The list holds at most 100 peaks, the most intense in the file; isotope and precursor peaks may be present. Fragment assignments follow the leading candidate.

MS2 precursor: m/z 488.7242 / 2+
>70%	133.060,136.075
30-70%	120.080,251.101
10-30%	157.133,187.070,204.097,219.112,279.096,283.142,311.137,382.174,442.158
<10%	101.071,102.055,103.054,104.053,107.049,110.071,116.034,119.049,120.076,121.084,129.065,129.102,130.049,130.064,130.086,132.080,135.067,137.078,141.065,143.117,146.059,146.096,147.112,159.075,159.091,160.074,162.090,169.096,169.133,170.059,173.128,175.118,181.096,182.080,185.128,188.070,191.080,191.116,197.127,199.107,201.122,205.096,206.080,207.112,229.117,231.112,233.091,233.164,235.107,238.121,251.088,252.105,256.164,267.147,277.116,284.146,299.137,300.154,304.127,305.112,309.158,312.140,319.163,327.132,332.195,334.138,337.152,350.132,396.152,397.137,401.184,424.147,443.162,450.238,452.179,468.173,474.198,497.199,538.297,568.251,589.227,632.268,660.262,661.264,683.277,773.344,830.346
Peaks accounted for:
y1 +N 133.060
y2 +A 204.097
b2 +DY 279.096
b3 +Y 442.158
b4 +F 589.227
b5 +A 660.262
b6 +L 773.344
y1-17 116.034
y2-17 187.070
y3-17 300.154
b3-18 424.147
a2 251.101
a5 632.268
internal AL-28 157.133
internal AL 185.128
internal FA-28 191.116
internal FA 219.112
internal ALA 256.164
internal YF-28 283.142
internal YY-28 299.137
internal YF 311.137
internal YY 327.132
internal FAL 332.195
internal YFA 382.174
internal YYF 474.198
imm. F 120.080
imm. Y 136.075
imm. F 13C 121.084
imm. Y 13C 137.078
a2 13C 252.105
internal YF-28 13C 284.146
internal YF 13C 312.140
b3 13C 443.162
b5 13C 661.264
Interpretation: DYYFALAN, probability 0.98
PTMs: none | Precursor mass error: +0.1 ppm | Cleavages seen: 6 of 7 | Taxon: Brugia malayi | Specificity: one end was not made by the enzyme | Stretches of unproven order: D1-Y2

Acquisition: The sample is from Brugia malayi. The sample: material: microfilariae; time: microfilariae; treatment: PNGase F deglycosylation in 18O water; extract: total tryptic peptides (no enrichment). The proteins had been digested by trypsin. Precursors were fragmented using HCD; instrument: Q Exactive.